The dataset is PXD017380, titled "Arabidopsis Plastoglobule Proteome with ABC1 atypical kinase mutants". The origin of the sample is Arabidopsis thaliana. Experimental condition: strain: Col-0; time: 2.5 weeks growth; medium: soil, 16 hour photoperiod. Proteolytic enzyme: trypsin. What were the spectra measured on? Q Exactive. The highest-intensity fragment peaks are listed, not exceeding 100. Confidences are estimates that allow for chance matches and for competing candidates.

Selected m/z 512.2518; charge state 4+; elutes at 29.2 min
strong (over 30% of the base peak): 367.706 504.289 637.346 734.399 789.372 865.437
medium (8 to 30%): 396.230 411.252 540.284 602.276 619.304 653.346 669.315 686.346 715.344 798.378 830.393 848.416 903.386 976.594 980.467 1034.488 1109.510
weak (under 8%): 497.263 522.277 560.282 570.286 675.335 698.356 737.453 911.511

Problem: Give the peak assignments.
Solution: 411.25 [y3 +HVR], 540.28 [y4 +E], 637.35 [y5 +P], 734.40 [y6 +P], 367.71 [y6++], 865.44 [y7 +M], 980.47 [y8 +D], 1109.51 [y9 +E], 619.30 [y10++ +K], 798.38 [y13++ +ETQ], 522.28 [y4-H2O], 848.42 [y7-NH3], 789.37 [y13-H2O++], 560.28 [int(PPEHV)]

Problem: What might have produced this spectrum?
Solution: FGFVETQKEDMPPEHVR (prob. 0.99)